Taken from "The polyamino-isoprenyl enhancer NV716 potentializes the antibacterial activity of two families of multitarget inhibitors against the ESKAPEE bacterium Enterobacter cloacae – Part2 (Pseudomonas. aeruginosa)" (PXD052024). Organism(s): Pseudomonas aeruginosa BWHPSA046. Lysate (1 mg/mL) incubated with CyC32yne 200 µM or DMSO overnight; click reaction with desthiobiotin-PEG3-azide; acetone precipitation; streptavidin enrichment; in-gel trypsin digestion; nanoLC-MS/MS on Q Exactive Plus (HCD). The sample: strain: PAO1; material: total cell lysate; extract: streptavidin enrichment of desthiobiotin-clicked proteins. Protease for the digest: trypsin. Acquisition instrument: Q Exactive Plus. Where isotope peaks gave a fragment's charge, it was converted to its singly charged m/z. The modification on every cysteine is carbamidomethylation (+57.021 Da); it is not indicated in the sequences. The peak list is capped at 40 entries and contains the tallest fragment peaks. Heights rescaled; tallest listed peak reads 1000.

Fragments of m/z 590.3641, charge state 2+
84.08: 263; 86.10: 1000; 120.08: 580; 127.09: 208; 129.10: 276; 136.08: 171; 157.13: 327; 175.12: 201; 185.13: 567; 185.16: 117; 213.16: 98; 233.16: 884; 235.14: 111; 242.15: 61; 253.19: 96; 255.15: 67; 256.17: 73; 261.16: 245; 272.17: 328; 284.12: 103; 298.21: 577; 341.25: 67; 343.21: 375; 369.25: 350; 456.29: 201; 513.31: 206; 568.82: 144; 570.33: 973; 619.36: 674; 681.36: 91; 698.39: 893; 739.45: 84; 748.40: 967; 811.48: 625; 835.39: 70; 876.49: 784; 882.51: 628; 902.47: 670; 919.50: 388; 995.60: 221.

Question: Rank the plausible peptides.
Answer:
- ALLALQGPAAVR - near certain

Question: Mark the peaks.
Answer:
ion	m/z
Imm-L/I	86.10
a2	157.13
y1	175.12
b2	185.13
internal-LQ	242.15
b3	298.21
a4	341.25
b4	369.25
y5	513.31
y6	570.33
y7-NH3	681.36
y7	698.39
y8	811.48
y9	882.51
y10	995.60

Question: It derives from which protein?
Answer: aminomethyltransferase (gcvT, A0A643J415), residues 146 to 157 (other genes whose proteins hold it: 1).

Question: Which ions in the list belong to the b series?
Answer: b2, b3 and b4.

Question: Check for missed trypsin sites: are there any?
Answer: It has none.

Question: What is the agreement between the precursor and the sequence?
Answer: Calc. m/z 590.3640, error +0.1 ppm.